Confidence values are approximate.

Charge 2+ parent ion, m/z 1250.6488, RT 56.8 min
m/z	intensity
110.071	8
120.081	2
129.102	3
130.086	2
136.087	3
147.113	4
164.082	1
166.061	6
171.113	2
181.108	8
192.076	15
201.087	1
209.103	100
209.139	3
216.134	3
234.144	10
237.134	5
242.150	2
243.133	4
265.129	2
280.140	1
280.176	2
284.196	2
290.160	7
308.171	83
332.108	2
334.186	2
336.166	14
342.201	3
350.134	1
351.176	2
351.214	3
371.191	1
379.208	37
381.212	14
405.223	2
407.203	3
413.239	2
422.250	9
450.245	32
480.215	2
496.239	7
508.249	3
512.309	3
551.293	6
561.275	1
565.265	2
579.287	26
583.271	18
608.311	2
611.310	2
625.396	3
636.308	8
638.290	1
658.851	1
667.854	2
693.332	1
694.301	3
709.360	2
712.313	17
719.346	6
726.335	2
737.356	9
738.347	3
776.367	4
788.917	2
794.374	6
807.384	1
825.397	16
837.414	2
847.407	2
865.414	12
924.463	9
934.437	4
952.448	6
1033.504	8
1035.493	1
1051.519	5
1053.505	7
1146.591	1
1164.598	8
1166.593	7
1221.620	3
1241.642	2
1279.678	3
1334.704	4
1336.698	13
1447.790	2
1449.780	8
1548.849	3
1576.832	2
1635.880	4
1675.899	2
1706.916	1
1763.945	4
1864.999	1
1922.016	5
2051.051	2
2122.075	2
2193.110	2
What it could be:
1. AHVAAEGAGSSIIGLLEVIESDFSK	0.55
2. AHVAAEGASGSIIGLLEVIESDFSK	0.40
Peaks accounted for, assuming the first: 110.071 -> H immonium | 120.081 -> F immonium | 129.102 -> y1-H2O | 130.086 -> y1-NH3 | 147.113 -> y1 | 171.113 -> internal-VA | 181.108 -> a2 | 201.087 -> internal-AE | 209.103 -> b2 | 209.139 -> internal-HV-CO | 216.134 -> y2-H2O | 234.144 -> y2 | 237.134 -> internal-HV | 242.150 -> internal-VAA | 243.133 -> internal-LE | 280.176 -> a3 | 284.196 -> internal-IIG | 290.160 -> b3-H2O | 308.171 -> b3 | 332.108 -> internal-ESD | 342.201 -> internal-LEV | 350.134 -> internal-SDF | 351.214 -> a4 | 371.191 -> internal-VAAE | 379.208 -> b4 | 381.212 -> y3 | 413.239 -> internal-GLLE | 422.250 -> a5 | 450.245 -> b5 | 496.239 -> y4 | 551.293 -> a6 | 561.275 -> b6-H2O | 565.265 -> y5-H2O | 579.287 -> b6 | 583.271 -> y5 | 608.311 -> a7 | 611.310 -> b14++ | 636.308 -> b7 | 658.851 -> b15-H2O++ | 667.854 -> b15++ | 694.301 -> y6-H2O | 712.313 -> y6 | 788.917 -> b17++ | 807.384 -> y7-H2O | 825.397 -> y7 | 924.463 -> y8 | 1033.504 -> b12-H2O | 1035.493 -> y9-H2O | 1051.519 -> b12 | 1053.505 -> y9 | 1146.591 -> y23++ | 1164.598 -> b13 | 1166.593 -> y10 | 1221.620 -> b14 | 1241.642 -> precursor-H2O++ | 1279.678 -> y11 | 1334.704 -> b15 | 1336.698 -> y12 | 1447.790 -> b16 | 1449.780 -> y13 | 1576.832 -> b17 | 1675.899 -> b18 | 1864.999 -> y18 | 1922.016 -> y19 | 2051.051 -> y20 | 2122.075 -> y21 | 2193.110 -> y22

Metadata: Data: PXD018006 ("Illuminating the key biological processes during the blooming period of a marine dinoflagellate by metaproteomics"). The sample analysed here came from Prorocentrum donghaiense. Recorded for this sample: material: cells (field phytoplankton); setting: coastal sea, dinoflagellate bloom area; extract: tryptic peptides, high-pH reversed-phase fraction. Digestion enzyme: trypsin. Measured on Q Exactive HF (HCD).